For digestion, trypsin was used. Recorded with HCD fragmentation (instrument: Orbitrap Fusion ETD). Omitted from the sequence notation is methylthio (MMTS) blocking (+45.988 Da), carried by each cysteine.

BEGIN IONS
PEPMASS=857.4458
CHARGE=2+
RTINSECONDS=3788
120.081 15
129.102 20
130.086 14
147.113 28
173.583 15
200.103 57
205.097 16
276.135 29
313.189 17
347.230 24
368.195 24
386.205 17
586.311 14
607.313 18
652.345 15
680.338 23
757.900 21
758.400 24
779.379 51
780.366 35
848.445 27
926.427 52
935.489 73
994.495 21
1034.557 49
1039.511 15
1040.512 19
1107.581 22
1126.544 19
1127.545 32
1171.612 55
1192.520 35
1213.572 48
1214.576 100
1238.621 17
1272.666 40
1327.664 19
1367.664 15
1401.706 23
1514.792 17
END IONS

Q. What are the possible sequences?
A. AQLETHVSQLMESLK
Match confidence: 0.99

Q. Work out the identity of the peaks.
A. y1-H2O (129.10), y1-NH3 (130.09), y1 (147.11), b2 (200.10), b3 (313.19), y3 (347.23), y10++ (586.31), y5 (607.31), a6 (652.35), b6 (680.34), y13++ (757.90), y13++ M+1 (758.40), y8 (935.49), b9 (994.50), y9 (1034.56), b10 (1107.58), y10 (1171.61), b11 (1238.62), y11 (1272.67), b12 (1367.66), y12 (1401.71), y13 (1514.79)
Another precursor seems to contribute: LGNTISSLFGGGTSSDAK, charge 2, m/z 856.43; its peaks: b4 (386.21), y10 (926.43), y11 (1039.51), y12 (1126.54), y13 (1213.57)